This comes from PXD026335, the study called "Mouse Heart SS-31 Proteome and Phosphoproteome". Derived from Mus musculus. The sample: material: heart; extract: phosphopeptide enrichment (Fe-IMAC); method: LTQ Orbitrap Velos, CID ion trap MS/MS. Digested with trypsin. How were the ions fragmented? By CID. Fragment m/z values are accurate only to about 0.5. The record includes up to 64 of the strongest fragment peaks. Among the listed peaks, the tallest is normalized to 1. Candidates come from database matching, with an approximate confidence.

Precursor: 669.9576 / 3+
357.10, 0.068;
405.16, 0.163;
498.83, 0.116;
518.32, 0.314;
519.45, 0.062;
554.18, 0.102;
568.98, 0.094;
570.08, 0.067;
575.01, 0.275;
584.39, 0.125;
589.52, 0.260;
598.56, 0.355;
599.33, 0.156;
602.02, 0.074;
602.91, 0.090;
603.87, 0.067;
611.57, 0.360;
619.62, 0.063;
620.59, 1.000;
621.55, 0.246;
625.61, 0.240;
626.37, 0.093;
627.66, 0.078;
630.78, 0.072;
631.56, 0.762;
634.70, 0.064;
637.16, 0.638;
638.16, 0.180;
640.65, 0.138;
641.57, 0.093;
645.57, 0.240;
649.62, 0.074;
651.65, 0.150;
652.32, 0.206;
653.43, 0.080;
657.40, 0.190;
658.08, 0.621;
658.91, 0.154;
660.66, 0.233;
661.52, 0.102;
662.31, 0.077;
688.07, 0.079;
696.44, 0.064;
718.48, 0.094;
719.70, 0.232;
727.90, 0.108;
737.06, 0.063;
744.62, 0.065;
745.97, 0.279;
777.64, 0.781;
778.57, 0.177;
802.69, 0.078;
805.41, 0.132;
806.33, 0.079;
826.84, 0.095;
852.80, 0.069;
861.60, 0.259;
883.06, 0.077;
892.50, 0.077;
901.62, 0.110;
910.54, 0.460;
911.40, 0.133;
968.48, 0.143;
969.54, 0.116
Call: STS[Phospho]VDDTDKSSSEAIMVR - leaning; S[Phospho]TSVDDTDKSSSEAIMVR - doubtful; ST[Phospho]SVDDTDKSSSEAIMVR - doubtful
The peaks do not settle the modification site.
Protein match: Cordon-bleu protein-like 1 (Cobll1, Q3UMF0)
Location: 364-381
Species: Mus musculus
Assignments under the best match: 777.64 y14^2+, 637.16 parent-H3PO4^3+, 910.54 y16^2+, 611.57 y11^2+, 518.32 y4, 745.97 b14^2+, 589.52 y5, 861.60 y16-H3PO4^2+, 405.16 y3, 805.41 y7, 554.18 y10^2+, 826.84 y15^2+, 718.48 y6, 806.33 y7 isotope, 892.50 y8, 357.10 b4-H3PO4, 519.45 y4 isotope